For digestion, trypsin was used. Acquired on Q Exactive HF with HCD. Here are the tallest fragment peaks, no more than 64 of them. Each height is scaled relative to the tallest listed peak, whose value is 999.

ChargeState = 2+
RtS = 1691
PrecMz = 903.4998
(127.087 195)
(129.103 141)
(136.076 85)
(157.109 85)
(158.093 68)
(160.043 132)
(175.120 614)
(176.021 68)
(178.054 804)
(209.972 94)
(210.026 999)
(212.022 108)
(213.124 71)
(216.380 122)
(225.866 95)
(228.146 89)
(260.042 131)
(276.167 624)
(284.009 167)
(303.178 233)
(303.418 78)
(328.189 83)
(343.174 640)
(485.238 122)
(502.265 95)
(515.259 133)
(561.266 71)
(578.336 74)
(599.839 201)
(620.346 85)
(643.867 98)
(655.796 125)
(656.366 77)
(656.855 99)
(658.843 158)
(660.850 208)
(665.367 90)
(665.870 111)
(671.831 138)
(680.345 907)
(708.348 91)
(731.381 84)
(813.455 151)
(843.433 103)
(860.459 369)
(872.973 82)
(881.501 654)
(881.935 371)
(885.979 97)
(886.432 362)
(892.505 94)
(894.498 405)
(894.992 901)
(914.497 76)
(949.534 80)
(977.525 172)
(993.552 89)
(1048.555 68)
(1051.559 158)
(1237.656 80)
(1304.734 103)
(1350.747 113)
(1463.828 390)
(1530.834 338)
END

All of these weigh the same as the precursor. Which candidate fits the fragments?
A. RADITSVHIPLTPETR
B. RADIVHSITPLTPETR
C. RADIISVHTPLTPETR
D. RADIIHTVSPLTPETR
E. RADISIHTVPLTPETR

Answer: C

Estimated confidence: 0.99
Fragment ions: y1-H2O at 157.109 | y1-NH3 at 158.093 | y1 at 175.120 | b2 at 228.146 | y2 at 276.167 | b3 at 343.174 | y4-NH3 at 485.238 | y4 at 502.265 | b12-H2O(2+) at 643.867 | y7 at 813.455 | b8 at 892.505 | parent-H2O(2+) at 894.498 | parent-NH3(2+) at 894.992 | y8 at 914.497 | b9 at 993.552 | y9 at 1051.559 | y11 at 1237.656 | b12 at 1304.734 | y12 at 1350.747 | y13 at 1463.828 | b14 at 1530.834